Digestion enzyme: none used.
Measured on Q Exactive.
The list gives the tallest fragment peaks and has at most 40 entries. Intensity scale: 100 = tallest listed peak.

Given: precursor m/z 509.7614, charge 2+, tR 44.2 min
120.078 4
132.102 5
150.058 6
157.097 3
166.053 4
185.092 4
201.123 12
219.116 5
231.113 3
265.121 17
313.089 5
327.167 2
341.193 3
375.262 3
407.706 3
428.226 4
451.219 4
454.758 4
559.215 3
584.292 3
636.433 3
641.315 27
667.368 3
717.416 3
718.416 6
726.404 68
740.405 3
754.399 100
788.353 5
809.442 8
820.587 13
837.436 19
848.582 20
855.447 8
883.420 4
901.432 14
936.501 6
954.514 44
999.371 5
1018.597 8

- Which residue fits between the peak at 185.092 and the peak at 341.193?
  Here the gap is 156.101, a match for arginine (R) with its residue mass of 156.101.

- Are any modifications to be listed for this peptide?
  Yes, specifically oxidation on M8.

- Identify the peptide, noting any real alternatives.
  SPRWGGIM[+15.9949]V
Match probability: 0.99
Could also be: none in contention

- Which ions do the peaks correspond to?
  m/z 157.097: a(2)
m/z 185.092: b(2)
m/z 201.123: y(2)-CH4SO
m/z 265.121: y(2)
m/z 341.193: b(3)
m/z 451.219: b(8)^2
m/z 584.292: b(5)
m/z 641.315: b(6)
m/z 667.368: internal PRWGGI
m/z 726.404: a(7)
m/z 754.399: b(7)
m/z 837.436: b(8)-CH4SO
m/z 883.420: b(8)-H2O
m/z 901.432: b(8)

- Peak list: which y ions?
  y2.

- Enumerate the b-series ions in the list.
  b2, b3, b5, b6, b7 and b8.

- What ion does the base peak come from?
  m/z 754.399, ion b(7), the first 7 residues (SPRWGGI), charge 1+.

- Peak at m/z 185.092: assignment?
  m/z 185.092 is due to b(2), that is, the first 2 residues (SP), charge 1+.